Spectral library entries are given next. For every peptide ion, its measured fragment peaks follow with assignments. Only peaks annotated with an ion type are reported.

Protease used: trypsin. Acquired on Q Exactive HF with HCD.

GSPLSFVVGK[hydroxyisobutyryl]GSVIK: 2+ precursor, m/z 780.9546
183.149, Intensität 43 (internal PL-CO)
211.144, Intensität 24 (internal PL)
224.103, Intensität 26 (b3-H2O)
235.108, Intensität 5 (internal SF)
242.113, Intensität 19 (b3)
244.129, Intensität 3 (internal GSV)
260.197, Intensität 14 (y2)
280.166, Intensität 15 (internal SPL-H2O)
298.176, Intensität 33 (internal SPL)
316.165, Intensität 3 (internal SFV-H2O)
327.202, Intensität 16 (a4)
334.174, Intensität 5 (internal SFV)
337.186, Intensität 3 (b4-H2O)
355.197, Intensität 12 (b4)
359.266, Intensität 5 (y3)
414.234, Intensität 3 (a5)
424.219, Intensität 12 (b5-H2O)
442.230, Intensität 13 (b5)
445.245, Intensität 11 (internal PLSF)
446.298, Intensität 12 (y4)
503.319, Intensität 30 (y5)
544.314, Intensität 13 (internal PLSFV)
561.303, Intensität 3 (a6)
571.287, Intensität 13 (b6-H2O)
589.299, Intensität 9 (b6)
643.384, Intensität 6 (internal PLSFVV)
660.372, Intensität 3 (a7)
670.357, Intensität 11 (b7-H2O)
688.367, Intensität 10 (b7)
699.922, Intensität 7 (y13-H2O²⁺)
708.927, Intensität 28 (y13²⁺)
717.451, Intensität 17 (y6)
769.425, Intensität 7 (b8-H2O)
771.948, Intensität 3 (p-H2O²⁺)
774.472, Intensität 100 (y7)
787.435, Intensität 5 (b8)
873.541, Intensität 90 (y8)
972.609, Intensität 66 (y9)
1058.583, Intensität 3 (b10)
1119.677, Intensität 55 (y10)
1188.701, Intensität 5 (y11-H2O)
1206.709, Intensität 83 (y11)
1319.797, Intensität 9 (y12)
1416.836, Intensität 3 (y13)
Confidence in the match: 0.90

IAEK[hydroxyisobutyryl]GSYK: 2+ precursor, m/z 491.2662
157.134, Intensität 42 (a2)
173.092, Intensität 2 (internal AE-CO)
185.129, Intensität 32 (b2)
201.087, Intensität 3 (internal AE)
310.176, Intensität 6 (y2)
314.171, Intensität 3 (b3)
326.171, Intensität 4 (y5-NH3²⁺)
344.181, Intensität 2 (internal EK[hydroxyisobutyryl])
359.192, Intensität 2 (internal K[hydroxyisobutyryl]GS)
390.201, Intensität 1 (y6-H2O²⁺)
397.207, Intensität 4 (y3)
399.205, Intensität 2 (y6²⁺)
415.218, Intensität 2 (internal AEK[hydroxyisobutyryl])
425.719, Intensität 2 (y7-H2O²⁺)
434.724, Intensität 4 (y7²⁺)
436.223, Intensität 1 (y4-H2O)
454.229, Intensität 24 (y4)
522.256, Intensität 1 (internal K[hydroxyisobutyryl]GSY)
668.362, Intensität 27 (y5)
779.393, Intensität 18 (y6-H2O)
797.404, Intensität 77 (y6)
850.431, Intensität 7 (y7-H2O)
868.441, Intensität 100 (y7)
Confidence in the match: 0.90

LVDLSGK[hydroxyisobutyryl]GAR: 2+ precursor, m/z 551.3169
175.119, Intensität 5 (y1)
185.165, Intensität 62 (a2)
201.123, Intensität 6 (internal LS)
213.160, Intensität 22 (b2)
215.103, Intensität 1 (internal VD)
229.119, Intensität 2 (internal DL)
303.178, Intensität 6 (y3)
316.151, Intensität 1 (internal DLS)
328.187, Intensität 27 (b3)
517.308, Intensität 2 (y4)
574.331, Intensität 18 (y5)
643.349, Intensität 1 (y6-H2O)
661.363, Intensität 43 (y6)
774.447, Intensität 20 (y7)
871.463, Intensität 4 (y8-H2O)
889.474, Intensität 100 (y8)
988.542, Intensität 7 (y9)
Confidence in the match: 0.90